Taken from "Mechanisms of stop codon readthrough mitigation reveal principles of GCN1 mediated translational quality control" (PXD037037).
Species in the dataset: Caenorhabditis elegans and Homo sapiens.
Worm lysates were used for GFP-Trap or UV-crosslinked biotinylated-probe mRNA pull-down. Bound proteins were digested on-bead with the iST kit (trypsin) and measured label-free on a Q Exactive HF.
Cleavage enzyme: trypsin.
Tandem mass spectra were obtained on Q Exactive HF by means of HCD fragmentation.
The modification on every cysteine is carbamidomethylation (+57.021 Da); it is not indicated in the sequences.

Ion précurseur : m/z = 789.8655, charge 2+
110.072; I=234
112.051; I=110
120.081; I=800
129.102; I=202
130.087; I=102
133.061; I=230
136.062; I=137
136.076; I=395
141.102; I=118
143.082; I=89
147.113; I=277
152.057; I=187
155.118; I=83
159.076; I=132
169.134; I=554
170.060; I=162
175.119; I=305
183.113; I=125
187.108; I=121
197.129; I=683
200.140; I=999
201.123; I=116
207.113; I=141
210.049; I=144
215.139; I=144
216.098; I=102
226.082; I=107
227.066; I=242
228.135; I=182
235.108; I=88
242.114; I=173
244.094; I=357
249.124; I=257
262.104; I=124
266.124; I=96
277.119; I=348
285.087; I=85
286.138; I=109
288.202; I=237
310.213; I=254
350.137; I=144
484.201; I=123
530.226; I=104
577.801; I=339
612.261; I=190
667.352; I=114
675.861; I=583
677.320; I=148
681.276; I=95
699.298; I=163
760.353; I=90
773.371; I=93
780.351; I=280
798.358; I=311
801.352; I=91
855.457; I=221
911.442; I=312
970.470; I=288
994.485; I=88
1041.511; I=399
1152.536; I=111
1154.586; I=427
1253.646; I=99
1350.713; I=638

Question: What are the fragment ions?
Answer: 133.06 [y1], 262.10 [y2], 216.10 [b2], 484.20 [b4], 612.26 [b5], 699.30 [b6], 798.36 [b7], 911.44 [b8], 244.09 [y2-H2O], 681.28 [b6-H2O], 780.35 [b7-H2O], 994.49 [b9-H2O], 1152.54 [b11-H2O], 110.07 [immonium H], 120.08 [immonium F]

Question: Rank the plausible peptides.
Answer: SQMHQSVITGTFEN
ID confidence: confident, 99%
Next best: nothing close

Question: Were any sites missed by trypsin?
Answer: Zero.